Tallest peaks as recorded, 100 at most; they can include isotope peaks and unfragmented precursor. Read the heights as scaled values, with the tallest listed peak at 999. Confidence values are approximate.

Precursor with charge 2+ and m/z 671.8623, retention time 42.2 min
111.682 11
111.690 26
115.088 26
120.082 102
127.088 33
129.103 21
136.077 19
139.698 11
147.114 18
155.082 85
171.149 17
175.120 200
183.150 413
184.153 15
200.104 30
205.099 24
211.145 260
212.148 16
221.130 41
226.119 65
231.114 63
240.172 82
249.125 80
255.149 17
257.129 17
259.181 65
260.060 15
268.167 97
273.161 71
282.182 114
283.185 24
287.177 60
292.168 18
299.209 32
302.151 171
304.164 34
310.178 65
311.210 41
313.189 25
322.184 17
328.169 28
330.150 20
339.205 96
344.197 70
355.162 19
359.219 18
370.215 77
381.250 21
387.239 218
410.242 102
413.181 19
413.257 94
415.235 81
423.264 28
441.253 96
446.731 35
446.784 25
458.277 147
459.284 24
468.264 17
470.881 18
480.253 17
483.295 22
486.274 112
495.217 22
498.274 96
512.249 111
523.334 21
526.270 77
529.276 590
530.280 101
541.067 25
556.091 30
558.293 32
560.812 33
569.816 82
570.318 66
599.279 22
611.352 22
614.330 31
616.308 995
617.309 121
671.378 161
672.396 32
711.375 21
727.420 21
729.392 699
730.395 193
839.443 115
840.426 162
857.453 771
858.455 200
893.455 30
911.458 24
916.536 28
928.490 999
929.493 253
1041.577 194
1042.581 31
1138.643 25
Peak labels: y1 at 175.12; y2 at 304.16; y4 at 529.28; y5 at 616.31; y6 at 729.39; y7 at 857.45; y8 at 928.49; y9 at 1041.58; y10^2 at 569.82; b2 at 205.10; b3 at 302.15; b4 at 415.24; b5 at 486.27; b6 at 614.33; b7 at 727.42; y4-NH3 at 512.25; y5-NH3 at 599.28; y7-H2O at 839.44; y7-NH3 at 840.43; y8-NH3 at 911.46; y10-H2O^2 at 560.81; b5-H2O at 468.26; a4 at 387.24; a5 at 458.28; internal GP-CO at 127.09; internal GP at 155.08; internal PL-CO at 183.15; internal AQ at 200.10; internal PL at 211.15; internal PQ at 226.12; internal GPL at 268.17; internal PLA at 282.18; internal LAQ at 313.19; internal GPLA at 339.21; internal PQE at 355.16; internal PLAQ at 410.24; Imm-F at 120.08; internal PL-CO M+1 at 184.15; internal PL M+1 at 212.15; internal PLA M+1 at 283.19; a5 M+1 at 459.28; y4 M+1 at 530.28; y10^2 M+1 at 570.32; y5 M+1 at 617.31; y6 M+1 at 730.40; y7 M+1 at 858.46; y8 M+1 at 929.49; y9 M+1 at 1042.58
Peptide candidates:
* FGPLAQLSPQER [confident]
Modifications: none | Calculated monoisotopic mass: 1341.7041 Da | Mass error: +4.4 ppm | Intensity explained: 80% | Bond coverage: 9 of 11 | Organism: Homo sapiens | Precursor neutral mass: 1341.710 Da | Order not shown by the fragments: F1-G2, P9-Q10

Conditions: This one is from Homo sapiens. Acquired with HCD fragmentation.